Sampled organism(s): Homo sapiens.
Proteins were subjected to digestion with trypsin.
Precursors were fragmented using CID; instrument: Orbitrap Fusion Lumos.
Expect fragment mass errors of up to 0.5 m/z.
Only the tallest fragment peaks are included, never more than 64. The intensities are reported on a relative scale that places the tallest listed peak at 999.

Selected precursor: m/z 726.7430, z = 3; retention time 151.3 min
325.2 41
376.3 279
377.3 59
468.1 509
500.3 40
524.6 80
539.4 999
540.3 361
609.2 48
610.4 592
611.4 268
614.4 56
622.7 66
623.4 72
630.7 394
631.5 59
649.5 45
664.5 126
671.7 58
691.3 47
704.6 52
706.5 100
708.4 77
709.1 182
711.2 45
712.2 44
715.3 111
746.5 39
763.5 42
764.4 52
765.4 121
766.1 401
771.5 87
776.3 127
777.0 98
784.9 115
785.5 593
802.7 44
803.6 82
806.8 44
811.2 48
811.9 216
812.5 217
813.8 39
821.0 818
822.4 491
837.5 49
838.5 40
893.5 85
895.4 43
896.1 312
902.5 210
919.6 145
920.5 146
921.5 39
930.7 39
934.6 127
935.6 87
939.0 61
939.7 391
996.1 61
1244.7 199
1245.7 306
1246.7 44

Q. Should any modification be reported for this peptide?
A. Yes, list a TMT 6/10/11-plex tag on K17.

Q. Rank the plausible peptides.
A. TSLSFLNRPDLPNLAYK(tmt)
Match probability: 99%
Competing matches: none in contention

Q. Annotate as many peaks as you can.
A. 376.3 = y(1), 377.3 = y(1) iso1, 468.1 = y(6)++, 524.6 = y(7)++, 539.4 = y(2), 540.3 = y(2) iso1, 610.4 = y(3), 611.4 = y(3) iso1, 630.7 = y(9)++, 649.5 = b(6), 706.5 = y(4)-NH3, 708.4 = y(10)++, 746.5 = b(7)-NH3, 763.5 = b(7), 765.4 = y(11)++, 784.9 = b(14)++, 811.9 = b(15)-NH3++ or b(15)-H2O++, 822.4 = y(12)++, 837.5 = y(5), 919.6 = b(8), 934.6 = y(6), 935.6 = y(6) iso1, 939.0 = y(14)++, 1244.7 = b(11)

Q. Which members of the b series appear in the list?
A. b6, b7, b8, b11 and b14.

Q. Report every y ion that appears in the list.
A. y1, y2, y3, y5, y6, y7, y9, y10, y11, y12 and y14.

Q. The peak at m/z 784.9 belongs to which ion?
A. The peak at m/z 784.9 comes from b(14)++, that is, the first 14 residues (TSLSFLNRPDLPNL), charge 2+.

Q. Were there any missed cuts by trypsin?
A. Zero missed sites.